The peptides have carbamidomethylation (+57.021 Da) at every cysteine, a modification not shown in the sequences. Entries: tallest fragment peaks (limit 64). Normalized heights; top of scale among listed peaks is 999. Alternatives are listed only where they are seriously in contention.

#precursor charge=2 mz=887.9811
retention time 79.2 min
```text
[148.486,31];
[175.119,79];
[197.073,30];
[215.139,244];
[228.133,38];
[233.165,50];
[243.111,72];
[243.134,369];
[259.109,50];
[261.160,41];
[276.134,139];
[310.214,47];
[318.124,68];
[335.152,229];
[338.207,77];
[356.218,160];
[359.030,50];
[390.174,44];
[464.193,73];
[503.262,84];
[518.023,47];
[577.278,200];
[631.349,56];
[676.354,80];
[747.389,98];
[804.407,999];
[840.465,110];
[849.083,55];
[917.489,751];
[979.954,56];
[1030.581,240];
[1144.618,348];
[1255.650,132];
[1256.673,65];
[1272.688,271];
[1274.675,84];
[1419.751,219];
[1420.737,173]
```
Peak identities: 175.119 -> y(1); 335.152 -> y(2); 464.193 -> y(3); 577.278 -> y(4); 676.354 -> y(5); 747.389 -> y(6); 804.407 -> y(7); 917.489 -> y(8); 1030.581 -> y(9); 1144.618 -> y(10); 1272.688 -> y(11); 1419.751 -> y(12); 243.134 -> b(2); 356.218 -> b(3); 631.349 -> b(5); 318.124 -> y(2)-NH3; 1255.650 -> y(11)-NH3; 338.207 -> b(3)-H2O; 840.465 -> b(7)-H2O; 215.139 -> a(2); 228.133 -> NL internal; 233.165 -> LF-CO internal; 243.111 -> QN internal; 261.160 -> LF internal; 276.134 -> FQ internal; 503.262 -> LFQN internal
Suggested sequence: ELLFQNLIGAVLECR 99%
Modified residues: only the fixed ones
Chemical formula: C79H131N21O23S
Calculated monoisotopic mass: 1773.9447 Da
Precursor mass error: +1.6 ppm
Explained intensity: 88%
Bond coverage: 13 of 14
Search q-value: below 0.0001
Species: Gibberella zeae
Order taken from the database: E1-L2

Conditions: The sample was sourced from Fusarium graminearum. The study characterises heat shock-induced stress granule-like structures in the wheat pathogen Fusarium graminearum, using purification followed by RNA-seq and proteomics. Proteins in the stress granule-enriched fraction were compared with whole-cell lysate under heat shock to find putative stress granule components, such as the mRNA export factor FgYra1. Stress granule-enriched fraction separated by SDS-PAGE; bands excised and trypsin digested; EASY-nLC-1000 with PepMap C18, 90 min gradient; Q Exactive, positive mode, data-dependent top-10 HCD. Sample details: extract: stress granule-enriched fraction. Digestion was done with trypsin. Instrument = Q Exactive.